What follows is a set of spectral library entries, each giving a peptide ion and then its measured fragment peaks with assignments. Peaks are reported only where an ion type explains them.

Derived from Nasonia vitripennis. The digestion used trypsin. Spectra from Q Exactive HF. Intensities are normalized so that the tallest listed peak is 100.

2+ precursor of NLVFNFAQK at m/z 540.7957
* 853.4551,30 (y7)
* 754.3867,38 (y6)
* 737.3534,4 (y6-NH3)
* 607.3189,11 (y5)
* 493.2753,8 (y4)
* 480.2265,2 (internal FNFA)
* 409.1855,5 (internal FNF)
* 361.1862,5 (internal VFN)
* 347.1693,3 (internal FAQ)
* 346.2083,10 (y3)
* 333.1548,2 (internal NFA)
* 327.2011,18 (b3)
* 310.1752,3 (b3-NH3)
* 309.1928,1 (b3-H2O)
* 304.1609,6 (y5^2)
* 275.1704,9 (y2)
* 262.1165,11 (internal FN)
* 258.1425,6 (y2-NH3)
* 257.1601,5 (y2-H2O)
* 247.1421,1 (y4^2)
* 234.1243,2 (internal FN-CO)
* 228.1336,38 (b2)
* 213.1588,2 (internal LV)
* 200.1388,100 (a2)
* 185.1653,7 (internal LV-CO)
* 147.1122,13 (y1)
* 130.0865,6 (y1-NH3)
* 129.1020,20 (y1-H2O)
* 120.0807,32 (F immonium)
* 101.0711,4 (Q immonium)
* 87.0557,4 (a1)
* 86.0968,75 (L/I immonium)
* 84.0812,11 (K-NH3 immonium)
* 84.0447,6 (Q-NH3 immonium)
Estimated confidence: very high

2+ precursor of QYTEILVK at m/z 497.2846
* 829.4424,6 (b7-H2O)
* 730.3766,33 (b6-H2O)
* 702.4412,41 (y6)
* 617.2914,34 (b5-H2O)
* 601.3899,21 (y5)
* 583.3826,6 (y5-H2O)
* 505.1957,13 (b4-NH3)
* 504.2066,15 (b4-H2O)
* 488.2782,66 (parent-H2O^2)
* 472.3480,27 (y4)
* 457.2630,13 (internal TEIL)
* 376.1473,13 (b3-NH3)
* 359.2645,31 (y3)
* 344.1828,13 (internal TEI)
* 275.1009,10 (b2-NH3)
* 274.1177,12 (b2-H2O)
* 264.1338,24 (a2)
* 246.1810,46 (y2)
* 231.0972,17 (internal TE)
* 228.1700,8 (y2-H2O)
* 227.1748,8 (internal IL)
* 213.0860,6 (internal TE-H2O)
* 199.1810,11 (internal IL-CO)
* 147.1125,89 (y1)
* 136.0754,55 (Y immonium)
* 130.0861,39 (y1-NH3)
* 129.1021,47 (y1-H2O)
* 102.0554,11 (E immonium)
* 101.0711,19 (a1)
* 86.0969,100 (L/I immonium)
* 84.0811,27 (K-NH3 immonium)
* 84.0448,15 (E-H2O immonium)
* 74.0606,23 (T immonium)
* 72.0813,47 (V immonium)
Estimated confidence: very high

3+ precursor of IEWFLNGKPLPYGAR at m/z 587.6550
* 1185.6644,7 (y11)
* 1072.5936,15 (y10)
* 1055.5608,4 (y10-NH3)
* 958.5432,12 (y9)
* 901.5250,4 (y8)
* 824.4348,8 (y14^2)
* 815.9279,5 (y14-NH3^2)
* 773.4292,100 (y7)
* 759.9117,18 (y13^2)
* 751.3956,5 (y13-NH3^2)
* 666.8740,13 (y12^2)
* 593.3401,12 (y11^2)
* 576.2805,2 (b4)
* 563.2933,31 (y5)
* 546.2679,2 (y5-NH3)
* 543.2885,4 (b9^2)
* 536.7955,5 (y10^2)
* 466.2388,5 (y4)
* 463.1970,3 (internal EWF)
* 447.2379,2 (internal WFL)
* 445.1853,3 (internal EWF-H2O)
* 429.2122,5 (b3)
* 334.1544,13 (internal WF)
* 316.1269,5 (internal EW)
* 306.1596,14 (internal WF-CO)
* 303.1765,2 (y3)
* 300.1643,5 (internal NGK)
* 282.1507,7 (y5^2)
* 261.1599,5 (internal FL)
* 243.1337,25 (b2)
* 233.1642,10 (internal FL-CO)
* 215.1388,46 (a2)
* 211.1426,3 (internal PL)
* 186.1230,7 (internal GK)
* 183.1492,4 (internal PL-CO)
* 175.1188,8 (y1)
* 159.0912,27 (W immonium)
* 136.0754,5 (Y immonium)
Estimated confidence: very high

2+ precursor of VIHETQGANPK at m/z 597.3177
* 981.4725,19 (y9)
* 950.4665,5 (b9)
* 844.4167,33 (y8)
* 836.4131,4 (b8)
* 715.3724,21 (y7)
* 580.3043,3 (b5)
* 547.7783,8 (y10^2)
* 491.2395,100 (y9^2)
* 486.2654,3 (y5)
* 482.7292,9 (y9-NH3^2)
* 482.2309,5 (y9-H2O^2)
* 479.2585,8 (b4)
* 358.2070,4 (y3)
* 350.2191,18 (b3)
* 341.1805,4 (y3-NH3)
* 267.1073,12 (internal HE)
* 251.1492,3 (internal IH)
* 249.0966,3 (internal HE-H2O)
* 244.1654,27 (y2)
* 226.1544,4 (y2-H2O)
* 213.1583,3 (b2)
* 185.1641,24 (a2)
* 147.1123,10 (y1)
* 129.1019,30 (y1-H2O)
* 110.0715,31 (H immonium)
* 86.0968,14 (L/I immonium)
* 84.0811,17 (K-NH3 immonium)
Estimated confidence: very high